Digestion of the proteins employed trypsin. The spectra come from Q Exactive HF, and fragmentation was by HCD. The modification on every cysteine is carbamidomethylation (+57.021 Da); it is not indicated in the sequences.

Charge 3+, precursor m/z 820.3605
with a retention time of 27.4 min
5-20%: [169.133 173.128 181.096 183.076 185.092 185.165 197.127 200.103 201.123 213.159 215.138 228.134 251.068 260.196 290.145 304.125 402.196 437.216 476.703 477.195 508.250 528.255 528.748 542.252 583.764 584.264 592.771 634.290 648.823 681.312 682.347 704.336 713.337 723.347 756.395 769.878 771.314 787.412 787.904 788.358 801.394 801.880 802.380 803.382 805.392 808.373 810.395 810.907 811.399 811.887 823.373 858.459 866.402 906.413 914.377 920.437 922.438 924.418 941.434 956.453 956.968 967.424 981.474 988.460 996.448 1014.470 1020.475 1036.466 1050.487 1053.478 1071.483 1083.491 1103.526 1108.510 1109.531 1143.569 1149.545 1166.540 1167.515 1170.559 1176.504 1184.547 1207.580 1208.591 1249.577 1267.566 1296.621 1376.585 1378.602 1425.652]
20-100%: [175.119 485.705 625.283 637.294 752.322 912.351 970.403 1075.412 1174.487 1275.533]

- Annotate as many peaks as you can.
  175.119 [y1]; 290.145 [y2]; 437.216 [y3]; 508.250 [y4]; 637.294 [y5]; 912.351 [y7]; 1075.412 [y8]; 1174.487 [y9]; 1275.533 [y10]; 1376.585 [y11]; 200.103 [b2]; 752.322 [b7]; 823.373 [b8]; 970.403 [b9]; 485.705 [b9^2+]; 1083.491 [b10]; 542.252 [b10^2+]; 1184.547 [b11]; 592.771 [b11^2+]; 183.076 [b2-NH3]; 906.413 [b9-CH4SO]; 476.703 [b9-H2O^2+]; 477.195 [b9-NH3^2+]; 1166.540 [b11-H2O]; 1167.515 [b11-NH3]; 583.764 [b11-H2O^2+]; 584.264 [b11-NH3^2+]; 1267.566 [b12-H2O]; 634.290 [b12-H2O^2+]; 967.424 [b17-H2O^2+]; 173.128 [int(TV-CO)]; 197.127 [int(IT-H2O)]; 201.123 [int(TV)]; 215.138 [int(IT)]

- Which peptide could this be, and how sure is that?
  {"AQSAQHEAM[Oxidation]ITTVYCDEAFDR": 0.99}

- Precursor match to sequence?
  A theoretical m/z of 820.3583 puts the error at +2.7 ppm.